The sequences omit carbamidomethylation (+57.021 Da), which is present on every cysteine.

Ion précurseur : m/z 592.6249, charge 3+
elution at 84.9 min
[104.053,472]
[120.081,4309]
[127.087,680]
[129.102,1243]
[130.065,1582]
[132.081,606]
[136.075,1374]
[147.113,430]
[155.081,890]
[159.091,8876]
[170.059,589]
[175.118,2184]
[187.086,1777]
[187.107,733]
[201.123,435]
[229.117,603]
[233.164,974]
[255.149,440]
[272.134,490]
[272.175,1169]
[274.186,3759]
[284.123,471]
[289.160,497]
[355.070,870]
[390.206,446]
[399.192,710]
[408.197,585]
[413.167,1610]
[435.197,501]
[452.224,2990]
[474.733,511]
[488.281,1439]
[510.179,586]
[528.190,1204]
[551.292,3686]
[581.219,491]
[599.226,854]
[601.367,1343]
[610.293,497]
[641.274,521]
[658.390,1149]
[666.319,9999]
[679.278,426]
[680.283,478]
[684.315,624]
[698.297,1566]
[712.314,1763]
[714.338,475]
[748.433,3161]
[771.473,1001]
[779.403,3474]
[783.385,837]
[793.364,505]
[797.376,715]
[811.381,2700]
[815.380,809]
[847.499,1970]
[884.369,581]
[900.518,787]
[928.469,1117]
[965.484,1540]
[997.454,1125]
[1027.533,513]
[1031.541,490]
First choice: LPGEEDAVWIDVYNR
Confidence: 99%
Modifications: none; Elemental formula: C80H118N20O26; Matched intensity: 56%; Protein match: ATP-dependent Clp protease proteolytic subunit (clpP, P12208); Protein's organism: Marchantia polymorpha; Precursor neutral mass: 1774.853 Da; Residues whose order the peaks leave open: L1-D6
Peaks accounted for: {"666.319": "y5", "159.091": "immonium W", "551.292": "y4", "779.403": "y6", "452.224": "y3", "811.381": "b8", "175.118": "y1", "712.314": "b7", "413.167": "int. PGEE", "965.484": "y7", "136.075": "immonium Y", "528.190": "int. PGEED", "997.454": "b9", "155.081": "int. PG", "599.226": "int. PGEEDA", "783.385": "a8", "127.087": "int. PG-CO", "684.315": "a7", "229.117": "int. ID", "641.274": "b6", "474.733": "y7-NH3(2+)", "793.364": "b8-H2O", "435.197": "y3-NH3", "289.160": "y2", "272.134": "y2-NH3", "284.123": "int. PGE", "390.206": "y6(2+)", "201.123": "int. ID-CO"}

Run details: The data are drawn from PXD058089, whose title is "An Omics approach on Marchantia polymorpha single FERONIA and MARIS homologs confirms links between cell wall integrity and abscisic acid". Taxon: Marchantia polymorpha. Conditions of this sample: run type: fraction series; material: thallus with rhizoids; pooled conditions: Tak-1, Tak-2, Mpfer-1, Mpmri-1; extract: strong cation exchange fractionation; fraction: SCX fraction 8. Protein cleavage by trypsin. Peptides were fragmented with HCD and the spectra were recorded on Q Exactive Plus.